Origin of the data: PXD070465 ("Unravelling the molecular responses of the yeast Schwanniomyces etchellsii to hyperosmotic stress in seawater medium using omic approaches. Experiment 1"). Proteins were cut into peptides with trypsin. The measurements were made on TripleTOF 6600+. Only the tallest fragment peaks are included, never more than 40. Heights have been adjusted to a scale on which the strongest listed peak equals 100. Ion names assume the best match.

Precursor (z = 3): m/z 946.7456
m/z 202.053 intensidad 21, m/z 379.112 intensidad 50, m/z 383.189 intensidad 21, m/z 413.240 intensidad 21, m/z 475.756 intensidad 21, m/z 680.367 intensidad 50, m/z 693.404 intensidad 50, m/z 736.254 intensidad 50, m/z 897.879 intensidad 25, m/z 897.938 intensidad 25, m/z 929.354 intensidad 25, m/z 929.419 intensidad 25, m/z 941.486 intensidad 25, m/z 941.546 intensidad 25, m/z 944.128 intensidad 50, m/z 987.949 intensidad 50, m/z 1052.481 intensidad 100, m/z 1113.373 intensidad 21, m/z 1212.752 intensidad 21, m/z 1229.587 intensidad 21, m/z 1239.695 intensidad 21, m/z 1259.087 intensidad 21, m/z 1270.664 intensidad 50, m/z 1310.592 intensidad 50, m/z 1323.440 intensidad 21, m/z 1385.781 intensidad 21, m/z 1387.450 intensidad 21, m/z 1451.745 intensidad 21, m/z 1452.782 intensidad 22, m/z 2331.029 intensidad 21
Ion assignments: 379.11 b(3), 736.25 b(6), 1310.59 y(22)++, 1239.70 y(11), 1387.45 b(11), 1451.75 y(13), 2331.03 y(20)
Suggested sequence: AM(ox)C(cam)EDLEYDDEPDDEGKPQKRPGK
Match confidence: highly likely
Mods: oxidation on M2 and carbamidomethylation on C3
Molecular formula: C116H180N32O47S2
Mass error: +1.0 ppm
Bonds covered: 6 of 23
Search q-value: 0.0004
Measured neutral mass: 2837.215 Da
Order taken from the database: A1-M2, D5-L6, E7-E11, P12-D13, D14-K24